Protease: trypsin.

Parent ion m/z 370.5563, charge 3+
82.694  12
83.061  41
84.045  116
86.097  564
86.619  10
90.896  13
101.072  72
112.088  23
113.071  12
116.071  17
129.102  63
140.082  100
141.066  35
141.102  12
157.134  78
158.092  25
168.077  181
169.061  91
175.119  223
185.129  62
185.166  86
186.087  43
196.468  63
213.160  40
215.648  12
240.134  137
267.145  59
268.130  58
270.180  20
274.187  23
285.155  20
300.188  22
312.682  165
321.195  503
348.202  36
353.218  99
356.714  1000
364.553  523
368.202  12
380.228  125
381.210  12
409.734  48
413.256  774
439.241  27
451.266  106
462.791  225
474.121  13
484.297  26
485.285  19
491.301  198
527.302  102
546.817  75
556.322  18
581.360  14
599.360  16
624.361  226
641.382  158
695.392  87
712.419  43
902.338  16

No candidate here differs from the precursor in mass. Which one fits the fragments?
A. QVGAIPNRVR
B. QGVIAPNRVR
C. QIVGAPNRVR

B, peptide QGVIAPNRVR.

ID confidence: firm
Annotation:
- 84.045: Imm-Q-NH3
- 86.097: Imm-L/I
- 101.072: a1
- 112.088: Imm-R-NH3
- 157.134: int(IA-CO)
- 158.092: a2
- 168.077: b2-H2O
- 169.061: b2-NH3
- 175.119: y1
- 185.129: int(IA)
- 185.166: int(VI-CO)
- 186.087: b2
- 213.160: int(VI)
- 215.648: y3^2
- 267.145: b3-H2O
- 268.130: b3-NH3
- 270.180: int(GVI)
- 274.187: y2
- 285.155: b3
- 312.682: y5-NH3^2
- 321.195: y5^2
- 348.202: y6-NH3^2
- 356.714: y6^2
- 364.553: p-H2O^3
- 368.202: int(PNR)
- 380.228: b4-H2O
- 381.210: b4-NH3
- 409.734: b8-H2O^2
- 413.256: y7^2
- 439.241: int(APNR)
- 451.266: b5-H2O
- 462.791: y8^2
- 491.301: y9^2
- 527.302: y4-NH3
- 624.361: y5-NH3
- 641.382: y5
- 695.392: y6-NH3
- 712.419: y6